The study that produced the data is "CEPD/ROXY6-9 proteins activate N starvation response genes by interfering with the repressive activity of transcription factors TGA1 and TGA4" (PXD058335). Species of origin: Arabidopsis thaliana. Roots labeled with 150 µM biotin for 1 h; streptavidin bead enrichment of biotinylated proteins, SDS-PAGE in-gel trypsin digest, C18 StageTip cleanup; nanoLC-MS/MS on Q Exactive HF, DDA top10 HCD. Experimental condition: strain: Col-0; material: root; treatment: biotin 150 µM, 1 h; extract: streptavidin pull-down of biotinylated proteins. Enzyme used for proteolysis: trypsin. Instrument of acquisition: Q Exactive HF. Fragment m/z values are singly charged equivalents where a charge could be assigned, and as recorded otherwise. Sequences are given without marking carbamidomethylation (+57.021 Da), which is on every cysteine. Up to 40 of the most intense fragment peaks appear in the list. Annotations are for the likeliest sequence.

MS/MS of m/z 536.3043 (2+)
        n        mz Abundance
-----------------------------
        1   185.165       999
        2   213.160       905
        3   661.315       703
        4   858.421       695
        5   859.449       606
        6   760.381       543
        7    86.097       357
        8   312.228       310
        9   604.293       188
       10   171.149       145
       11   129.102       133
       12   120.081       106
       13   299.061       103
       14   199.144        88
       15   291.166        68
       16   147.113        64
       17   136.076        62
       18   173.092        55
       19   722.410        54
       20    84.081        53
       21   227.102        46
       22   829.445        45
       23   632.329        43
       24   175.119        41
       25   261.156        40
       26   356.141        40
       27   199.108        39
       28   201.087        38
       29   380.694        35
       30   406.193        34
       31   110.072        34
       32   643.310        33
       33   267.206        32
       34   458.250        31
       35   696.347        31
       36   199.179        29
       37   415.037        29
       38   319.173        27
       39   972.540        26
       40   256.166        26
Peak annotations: y1 +K 147.113, y3 +SG 291.166, y4 +D 406.193, y6 +PT 604.293, y7 +G 661.315, y8 +V 760.381, y8++ 380.694, y9 +V 859.449, y10 +I 972.540, b2 +VI 213.160, b3 +V 312.228, y1-H2O 129.102, y7-H2O 643.310, a2 185.165, internal-VV-CO 171.149, internal-PT 199.108, internal-VV 199.144, internal-VVG 256.166, imm K-NH3 84.081, imm L/I 86.097
Match: VIVVGPTDSGK
Reliability: 0.99
Elemental formula: C47H82N12O16
Theoretical neutral mass: 1070.5972 Da
Backbone bonds with an ion: 8 of 10
Stretches of unproven order: P6-T7, S9-G10